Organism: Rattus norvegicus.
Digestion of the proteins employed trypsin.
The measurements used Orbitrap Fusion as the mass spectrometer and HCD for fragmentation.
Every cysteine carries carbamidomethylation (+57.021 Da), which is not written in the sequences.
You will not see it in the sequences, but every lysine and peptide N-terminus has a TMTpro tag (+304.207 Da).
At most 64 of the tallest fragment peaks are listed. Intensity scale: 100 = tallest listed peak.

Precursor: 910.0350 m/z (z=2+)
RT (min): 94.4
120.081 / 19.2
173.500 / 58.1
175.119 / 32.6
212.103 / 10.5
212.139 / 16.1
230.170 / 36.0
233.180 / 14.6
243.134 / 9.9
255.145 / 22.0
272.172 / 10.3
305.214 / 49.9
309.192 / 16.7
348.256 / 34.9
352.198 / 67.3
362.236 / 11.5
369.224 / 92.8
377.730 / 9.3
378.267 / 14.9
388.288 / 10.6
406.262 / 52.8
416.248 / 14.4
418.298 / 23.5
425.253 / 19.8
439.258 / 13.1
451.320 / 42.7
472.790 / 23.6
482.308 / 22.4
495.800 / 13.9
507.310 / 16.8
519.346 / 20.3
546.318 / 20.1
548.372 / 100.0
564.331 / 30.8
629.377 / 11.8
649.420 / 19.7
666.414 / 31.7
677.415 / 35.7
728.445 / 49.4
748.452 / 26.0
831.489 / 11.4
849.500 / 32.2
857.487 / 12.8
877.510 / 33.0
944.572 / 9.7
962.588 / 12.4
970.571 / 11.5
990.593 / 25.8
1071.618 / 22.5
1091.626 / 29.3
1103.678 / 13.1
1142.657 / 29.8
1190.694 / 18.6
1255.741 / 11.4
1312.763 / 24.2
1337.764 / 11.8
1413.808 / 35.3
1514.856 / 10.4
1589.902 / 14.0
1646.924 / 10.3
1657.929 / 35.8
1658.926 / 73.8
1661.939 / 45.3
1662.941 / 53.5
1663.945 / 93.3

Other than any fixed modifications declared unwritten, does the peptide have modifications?
No modifications to list.

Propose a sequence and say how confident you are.
  TTGIATIEVFLPPR (confidence 99%)

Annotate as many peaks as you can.
120.081 imm. F, 175.119 y(1), 243.134 IE internal, 255.145 y(2)-17, 272.172 y(2), 305.214 whole tag, 352.198 y(3)-17, 369.224 y(3), 378.267 a(1), 406.262 b(1), 482.308 y(4), 507.310 b(2), 546.318 b(3)-18, 564.331 b(3), 629.377 y(5), 649.420 a(4), 677.415 b(4), 728.445 y(6), 748.452 b(5), 831.489 b(6)-18, 849.500 b(6), 857.487 y(7), 944.572 b(7)-18, 962.588 b(7), 970.571 y(8), 1071.618 y(9), 1091.626 b(8), 1142.657 y(10), 1190.694 b(9), 1255.741 y(11), 1312.763 y(12), 1337.764 b(10), 1413.808 y(13)

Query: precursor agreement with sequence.
m/z (calc) = 910.0361; error = -1.2 ppm.

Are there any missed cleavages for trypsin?
Zero.